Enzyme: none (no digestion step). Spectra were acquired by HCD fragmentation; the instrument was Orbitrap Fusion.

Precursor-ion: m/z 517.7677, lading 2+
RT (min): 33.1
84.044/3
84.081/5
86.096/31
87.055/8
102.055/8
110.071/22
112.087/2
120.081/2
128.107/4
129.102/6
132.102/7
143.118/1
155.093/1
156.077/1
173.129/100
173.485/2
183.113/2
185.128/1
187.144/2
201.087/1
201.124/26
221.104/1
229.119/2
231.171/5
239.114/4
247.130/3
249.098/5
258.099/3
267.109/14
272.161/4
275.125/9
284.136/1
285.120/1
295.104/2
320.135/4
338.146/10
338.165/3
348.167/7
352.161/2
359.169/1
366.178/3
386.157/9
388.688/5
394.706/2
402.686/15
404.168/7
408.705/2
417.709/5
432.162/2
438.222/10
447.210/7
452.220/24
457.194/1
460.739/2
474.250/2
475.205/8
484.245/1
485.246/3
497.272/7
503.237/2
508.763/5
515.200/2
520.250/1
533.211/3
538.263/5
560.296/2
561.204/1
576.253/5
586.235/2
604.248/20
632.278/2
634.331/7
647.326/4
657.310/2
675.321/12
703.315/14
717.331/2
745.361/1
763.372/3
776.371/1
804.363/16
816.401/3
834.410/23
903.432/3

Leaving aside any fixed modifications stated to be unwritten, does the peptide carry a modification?
No, nothing to report.

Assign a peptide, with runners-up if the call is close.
{"SLAEHHEVL": "firm, 99%"}

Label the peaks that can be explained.
imm. E-H2O: 84.044
imm. L/I: 86.096
imm. E: 102.055
imm. H: 110.071
y1: 132.102
a2: 173.129
b2-H2O: 183.113
int. LA: 185.128
int. AE: 201.087
b2: 201.124
int. EV: 229.119
y2: 231.171
int. EH-CO: 239.114
int. HH-CO: 247.130
int. EH-H2O: 249.098
int. EH: 267.109
b3: 272.161
int. HH: 275.125
int. AEH-H2O: 320.135
int. AEH: 338.146
b6++: 338.165
int. HEV-H2O: 348.167
int. HEV: 366.178
int. EHH-H2O: 386.157
b7++: 402.686
int. EHH: 404.168
y7-H2O++: 408.705
y7++: 417.709
b8++: 452.220
y8++: 474.250
int. AEHH: 475.205
y4: 497.272
int. HHEV: 503.237
parent-H2O++: 508.763
b5-H2O: 520.250
int. EHHE: 533.211
b5: 538.263
y5: 634.331
a6: 647.326
b6-H2O: 657.310
b6: 675.321
y6-H2O: 745.361
y6: 763.372
a7: 776.371
b7: 804.363
y7-H2O: 816.401
y7: 834.410
b8: 903.432